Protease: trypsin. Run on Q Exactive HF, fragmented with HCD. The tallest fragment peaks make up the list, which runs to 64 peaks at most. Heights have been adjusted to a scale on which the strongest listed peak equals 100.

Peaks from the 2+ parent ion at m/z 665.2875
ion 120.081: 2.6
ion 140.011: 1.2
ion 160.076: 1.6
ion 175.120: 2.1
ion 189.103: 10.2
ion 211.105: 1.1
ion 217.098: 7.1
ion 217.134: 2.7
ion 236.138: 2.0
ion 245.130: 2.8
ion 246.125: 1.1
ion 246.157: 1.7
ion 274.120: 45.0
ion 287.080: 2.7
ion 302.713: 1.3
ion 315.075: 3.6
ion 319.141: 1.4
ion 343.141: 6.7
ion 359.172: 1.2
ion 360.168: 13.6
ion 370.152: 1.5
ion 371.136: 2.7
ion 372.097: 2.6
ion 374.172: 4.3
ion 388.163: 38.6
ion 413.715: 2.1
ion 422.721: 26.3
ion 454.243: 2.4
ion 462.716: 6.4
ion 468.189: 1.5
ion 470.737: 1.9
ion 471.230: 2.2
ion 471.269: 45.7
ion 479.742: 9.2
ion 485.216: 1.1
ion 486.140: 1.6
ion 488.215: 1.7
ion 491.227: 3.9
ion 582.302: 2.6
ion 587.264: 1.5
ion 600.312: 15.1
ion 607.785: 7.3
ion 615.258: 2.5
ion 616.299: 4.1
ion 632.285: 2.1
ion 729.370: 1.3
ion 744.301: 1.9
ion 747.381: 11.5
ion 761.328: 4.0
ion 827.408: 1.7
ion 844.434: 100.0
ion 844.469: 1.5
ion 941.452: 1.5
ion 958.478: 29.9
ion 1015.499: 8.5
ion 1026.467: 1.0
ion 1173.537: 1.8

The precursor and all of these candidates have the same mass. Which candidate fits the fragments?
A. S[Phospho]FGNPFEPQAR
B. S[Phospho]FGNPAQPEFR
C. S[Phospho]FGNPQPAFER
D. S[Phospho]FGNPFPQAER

The peptide is S[Phospho]FGNPFEPQAR (A). The counts of b and y ions that match are 13 for A, 10 for B, 10 for C and 11 for D.

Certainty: very high, 99%
Peak identities: y1 (175.120) | y2 (246.157) | y4 (471.269) | y5 (600.312) | y6 (747.381) | y7 (844.434) | y7^2 (422.721) | y8 (958.478) | y8^2 (479.742) | y9 (1015.499) | b2 (315.075) | b3 (372.097) | b4 (486.140) | y4-NH3 (454.243) | y5-H2O (582.302) | y6-H2O (729.370) | y7-NH3 (827.408) | y7-H2O^2 (413.715) | y8-NH3 (941.452) | y8-H2O^2 (470.737) | y8-NH3^2 (471.230) | b2-H3PO4 (217.098) | b3-H3PO4 (274.120) | b4-H3PO4 (388.163) | b5-H3PO4 (485.216) | b6-H3PO4 (632.285) | b7-H3PO4 (761.328) | a1 (140.011) | a2 (287.080) | parent-H3PO4^2 (616.299) | internal PF-CO (217.134) | internal PF (245.130) | internal FGN (319.141) | internal NPF (359.172) | internal PFE (374.172) | internal NPFE (488.215) | Imm-F (120.081)